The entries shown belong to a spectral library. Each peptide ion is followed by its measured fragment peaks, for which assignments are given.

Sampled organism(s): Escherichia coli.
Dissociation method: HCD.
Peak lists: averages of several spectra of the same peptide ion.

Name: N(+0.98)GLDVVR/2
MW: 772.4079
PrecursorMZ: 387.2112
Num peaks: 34
54.254 1
70.029 16
70.066 4
72.081 8 imm. V
84.045 1
86.097 100 imm. L/I
86.101 1
97.366 5
99.056 2
100.039 1
127.050 3
143.118 9 internal GL-CO
145.061 10 a2
147.112 1
157.133 5
158.092 1 y1-NH3
171.113 2 internal GL
173.055 8 b2
175.119 12 y1
185.128 2
187.107 1 internal DV-CO
203.139 3
205.059 1
215.102 1 internal DV
229.118 1 internal LD
240.134 10
257.161 3 y2-NH3
258.145 2 a3
274.187 8 y2
286.139 1 b3
373.255 14 y3
488.282 31 y4
601.366 4 y5
658.387 2 y6
Confidence: very high, 99%